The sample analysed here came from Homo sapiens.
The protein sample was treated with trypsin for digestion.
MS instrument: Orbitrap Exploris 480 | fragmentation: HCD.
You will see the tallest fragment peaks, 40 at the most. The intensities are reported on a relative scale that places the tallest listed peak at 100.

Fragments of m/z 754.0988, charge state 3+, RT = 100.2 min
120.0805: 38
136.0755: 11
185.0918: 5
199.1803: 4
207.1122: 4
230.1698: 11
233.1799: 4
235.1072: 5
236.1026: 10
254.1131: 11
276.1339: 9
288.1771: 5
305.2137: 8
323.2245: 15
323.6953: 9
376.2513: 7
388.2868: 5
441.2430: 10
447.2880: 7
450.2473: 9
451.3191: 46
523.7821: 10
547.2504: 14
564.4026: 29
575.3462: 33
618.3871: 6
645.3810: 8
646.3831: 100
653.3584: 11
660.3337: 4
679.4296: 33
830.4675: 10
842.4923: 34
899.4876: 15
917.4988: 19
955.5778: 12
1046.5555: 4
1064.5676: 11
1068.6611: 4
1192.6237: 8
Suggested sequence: (+304.21)-AAQAPSSFQLLYDLK(+304.21)
Conf.: almost certain
Modified residues: a TMTpro tag on the N-terminus and a TMTpro tag on K15; Elemental formula: C92[13C]14H168N20[15N]4O29; Calculated mass: 2259.2760 Da; Share of listed intensity explained: 80%; Cleavages seen: 13 of 14; Source protein: C-1-tetrahydrofolate synthase, cytoplasmic (MTHFD1, P11586); Location: 805-819; Precursor neutral mass: 2259.275 Da
Peak identities: 646.3831 = b4, 451.3191 = y1, 120.0805 = imm(F), 842.4923 = y4, 679.4296 = y3, 575.3462 = b3, 564.4026 = y2, 917.4988 = b7, 899.4876 = b7-H2O, 547.2504 = internal-PSSFQ, 955.5778 = y5, 136.0755 = imm(Y), 1064.5676 = b8, 830.4675 = b6, 276.1339 = internal-FQ, 305.2137 = whole tag, 1192.6237 = b9, 447.2880 = b2, 376.2513 = b1, 618.3871 = a4, 185.0918 = internal-PS, 235.1072 = internal-SF, 1046.5555 = b8-H2O, 207.1122 = internal-SF-CO, 660.3337 = internal-PSSFQL, 1068.6611 = y6